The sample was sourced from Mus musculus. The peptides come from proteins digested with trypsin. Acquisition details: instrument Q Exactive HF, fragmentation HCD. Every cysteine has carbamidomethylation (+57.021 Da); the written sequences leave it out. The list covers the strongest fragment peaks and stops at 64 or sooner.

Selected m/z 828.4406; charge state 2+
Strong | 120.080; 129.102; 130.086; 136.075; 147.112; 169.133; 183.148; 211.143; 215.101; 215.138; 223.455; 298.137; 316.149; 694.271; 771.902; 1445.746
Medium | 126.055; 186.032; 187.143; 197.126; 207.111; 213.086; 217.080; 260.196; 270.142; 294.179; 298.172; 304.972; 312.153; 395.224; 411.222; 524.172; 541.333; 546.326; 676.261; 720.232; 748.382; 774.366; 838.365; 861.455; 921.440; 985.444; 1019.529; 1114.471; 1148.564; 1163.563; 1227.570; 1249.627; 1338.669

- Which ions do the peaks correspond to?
  1445.75 y14 | 771.90 y15(2+) | 183.15 a2 | 129.10 y1-18 | 211.14 b2 | 147.11 y1 | 130.09 y1-17 | 1249.63 y12 | 1019.53 y10 | 546.33 y5 | 294.18 internal PPV | 748.38 y7 | 260.20 y2 | 861.46 y8 | 1148.56 y11 | 395.22 internal PPVT

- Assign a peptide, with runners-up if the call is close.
    IPPVTEASLSDTANLK: 99%
Likely also present: VDTILEFSQNM[+15.9949]NTK (2+), giving 215.10 b2 | 316.15 b3 | 838.37 y7 | 985.44 y8 | 1227.57 y10